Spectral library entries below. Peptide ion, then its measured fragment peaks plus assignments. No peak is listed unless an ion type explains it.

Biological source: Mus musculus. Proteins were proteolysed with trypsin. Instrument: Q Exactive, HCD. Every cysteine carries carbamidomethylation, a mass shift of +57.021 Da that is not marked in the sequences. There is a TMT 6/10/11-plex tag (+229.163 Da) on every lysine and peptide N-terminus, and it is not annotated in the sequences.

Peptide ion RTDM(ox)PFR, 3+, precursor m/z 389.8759
(112.087,1203) <R-NH3 immonium>
(120.081,1527) <F immonium>
(158.092,1885) <y1-NH3>
(175.119,9389) <y1>
(193.639,821) <b1++>
(210.124,1379) <y3++>
(301.676,9999) <b3++>
(322.187,1553) <y2>
(368.543,5610) <precursor-CH4SO+++>
(375.194,675) <b4++>
(402.213,935) <y3-NH3>
(419.239,4047) <y3>
(470.291,671) <b2-NH3>
(502.276,3669) <y4-CH4SO>
(585.319,2367) <b3-NH3>
Estimated confidence: confident

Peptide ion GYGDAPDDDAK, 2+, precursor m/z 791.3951
(136.075,348) <Y immonium>
(230.170,7450) <intact tag>
(259.196,536) <a1>
(287.191,1839) <b1>
(376.275,2143) <y1>
(422.260,1405) <a2>
(443.140,393) <int(PDDD)>
(447.312,6267) <y2>
(450.255,1205) <b2>
(507.277,700) <b3>
(562.339,2209) <y3>
(622.303,9999) <b4>
(665.345,341) <a5>
(677.366,1703) <y4>
(693.340,2027) <b5>
(782.383,422) <precursor-H2O++>
(889.446,2350) <y6>
(905.419,1455) <b7>
(960.482,2875) <y7>
(1020.447,1383) <b8>
(1132.528,415) <y9>
(1135.473,2310) <b9>
Estimated confidence: confident

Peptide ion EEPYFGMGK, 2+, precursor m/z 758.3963
(102.055,514) <E immonium>
(120.081,1002) <F immonium>
(136.075,1671) <Y immonium>
(230.170,9999) <intact tag>
(331.217,1147) <a1>
(359.212,2169) <b1>
(376.275,3791) <y1>
(433.297,1159) <y2>
(460.260,1625) <a2>
(488.254,2634) <b2>
(564.337,497) <y3>
(621.357,1551) <y4>
(720.376,554) <a4>
(748.371,649) <b4>
(768.428,1077) <y5>
(1028.543,2411) <y7>
Estimated confidence: confident

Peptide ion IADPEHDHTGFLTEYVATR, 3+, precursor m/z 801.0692
(102.055,301) <E immonium>
(110.071,8329) <H immonium>
(120.081,428) <F immonium>
(136.075,1131) <Y immonium>
(158.092,420) <y1-NH3>
(175.119,1784) <y1>
(225.098,640) <int(HD-CO)>
(230.170,3525) <intact tag>
(239.113,612) <int(HT)>
(253.093,2206) <int(HD)>
(259.140,360) <y2-NH3>
(276.167,286) <y2>
(315.259,934) <a1>
(343.254,1271) <b1>
(347.203,506) <y3>
(364.161,474) <int(PEH)>
(414.291,933) <b2>
(446.271,275) <y4>
(446.738,435) <b6++>
(479.188,1000) <int(DPEH)>
(504.253,1351) <b7++>
(529.317,9999) <b3>
(572.781,408) <b8++>
(609.339,979) <y5>
(614.300,295) <b9-H2O++>
(616.245,420) <int(PEHDH)>
(642.812,322) <b10-H2O++>
(651.816,363) <b10++>
(688.850,503) <y12-H2O++>
(725.352,342) <b11++>
(727.417,628) <a5>
(738.375,440) <y6>
(755.413,2154) <b5>
(795.067,277) <precursor-H2O+++>
(839.424,1302) <y7>
(864.477,353) <a6>
(892.471,450) <b6>
(927.941,361) <y16-H2O++>
(936.945,538) <y16++>
(952.508,918) <y8>
(1007.497,1288) <b7>
(1099.578,726) <y9>
(1156.598,2956) <y10>
(1239.637,362) <y11-H2O>
(1257.646,2610) <y11>
(1394.705,943) <y12>
(1509.731,366) <y13>
Estimated confidence: confident

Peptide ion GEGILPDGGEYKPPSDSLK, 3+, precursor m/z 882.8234
(136.075,1105) <Y immonium>
(230.170,9999) <intact tag>
(287.191,576) <b1>
(376.275,2749) <y1>
(388.239,647) <a2>
(416.233,1219) <b2>
(438.255,403) <y6++>
(473.255,1902) <b3>
(486.781,1672) <y7++>
(489.358,600) <y2>
(558.344,2551) <a4>
(576.391,3393) <y3>
(586.339,4336) <b4>
(665.409,662) <y8++>
(671.427,801) <a5>
(691.417,657) <y4>
(699.422,4345) <b5>
(746.942,634) <y9++>
(778.449,524) <y5>
(837.957,3593) <b12++>
(868.483,1886) <y12++>
(875.502,1957) <y6>
(911.502,2496) <b7>
(954.546,511) <y7-H2O>
(972.554,8046) <y7>
(974.523,1861) <y14++>
(1031.064,500) <y15++>
(1036.042,854) <b16++>
(1154.589,698) <b10>
(1317.647,413) <b11>
(1674.904,505) <b12>
Estimated confidence: confident

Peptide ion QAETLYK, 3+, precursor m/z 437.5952
(101.071,567) <Q immonium>
(102.055,1768) <E immonium>
(136.075,8138) <Y immonium>
(230.170,7051) <intact tag>
(330.233,1057) <a1>
(358.228,4845) <b1>
(376.275,9643) <y1>
(401.270,850) <a2>
(429.265,4533) <b2>
(530.313,1459) <a3>
(539.338,9999) <y2>
(558.308,6092) <b3>
(631.361,1270) <a4>
(641.344,3023) <b4-H2O>
(652.424,807) <y3>
(659.355,4234) <b4>
(772.438,576) <b5>
Estimated confidence: confident